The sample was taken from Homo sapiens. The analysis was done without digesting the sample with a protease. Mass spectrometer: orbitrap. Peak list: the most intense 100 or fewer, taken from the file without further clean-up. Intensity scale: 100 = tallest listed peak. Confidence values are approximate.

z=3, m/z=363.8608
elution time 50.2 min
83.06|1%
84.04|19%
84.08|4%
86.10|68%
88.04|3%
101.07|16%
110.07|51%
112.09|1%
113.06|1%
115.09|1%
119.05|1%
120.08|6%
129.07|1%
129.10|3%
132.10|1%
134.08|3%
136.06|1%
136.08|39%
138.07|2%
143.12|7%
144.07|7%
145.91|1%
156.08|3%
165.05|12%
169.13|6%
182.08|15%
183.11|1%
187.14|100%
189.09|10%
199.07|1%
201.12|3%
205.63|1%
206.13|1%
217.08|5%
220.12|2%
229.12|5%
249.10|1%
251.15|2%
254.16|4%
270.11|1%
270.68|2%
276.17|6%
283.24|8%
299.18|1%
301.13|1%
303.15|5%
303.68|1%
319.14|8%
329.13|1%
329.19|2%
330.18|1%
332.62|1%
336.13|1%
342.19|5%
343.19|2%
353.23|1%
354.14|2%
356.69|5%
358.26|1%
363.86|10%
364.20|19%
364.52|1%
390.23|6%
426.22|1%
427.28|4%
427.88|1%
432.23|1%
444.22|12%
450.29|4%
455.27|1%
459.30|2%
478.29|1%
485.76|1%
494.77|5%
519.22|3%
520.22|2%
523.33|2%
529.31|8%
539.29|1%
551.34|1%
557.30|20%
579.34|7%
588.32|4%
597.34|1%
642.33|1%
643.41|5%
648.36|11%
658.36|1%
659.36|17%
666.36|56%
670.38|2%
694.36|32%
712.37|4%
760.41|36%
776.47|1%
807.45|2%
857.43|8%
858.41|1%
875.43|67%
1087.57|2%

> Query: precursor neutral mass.
1088.561 Da, which is the difference m/z − 1.00728 multiplied by 3.

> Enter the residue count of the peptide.
Length: 9 residues.

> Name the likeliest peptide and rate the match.
TIDTARLHY
Estimated confidence: 99%
Other possibilities: none

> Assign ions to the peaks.
86.10 (immonium L/I), 88.04 (immonium D), 110.07 (immonium H), 112.09 (immonium R-NH3), 136.08 (immonium Y), 182.08 (y1), 187.14 (a2), 189.09 (int. DT-CO), 199.07 (int. DT-H2O), 201.12 (int. ID-CO), 217.08 (int. DT), 229.12 (int. ID), 251.15 (int. LH), 301.13 (y2-H2O), 319.14 (y2), 329.19 (int. TAR), 330.18 (y5++), 432.23 (y3), 444.22 (int. DTAR), 478.29 (int. ARLH), 485.76 (y8-H2O++), 494.77 (y8++), 588.32 (y4), 642.33 (y5-NH3), 658.36 (b6), 659.36 (y5), 760.41 (y6), 857.43 (y7-H2O), 858.41 (y7-NH3), 875.43 (y7)

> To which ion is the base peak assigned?
It is a2 at m/z 187.14: the first 2 residues (TI), charge 1+, minus CO.

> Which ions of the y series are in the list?
y1, y2, y3, y4, y5, y6, y7 and y8.

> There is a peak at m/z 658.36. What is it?
m/z 658.36 = b6; the first 6 residues (TIDTAR), charge 1+.

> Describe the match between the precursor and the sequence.
-0.8 ppm, based on a calculated m/z of 363.8611.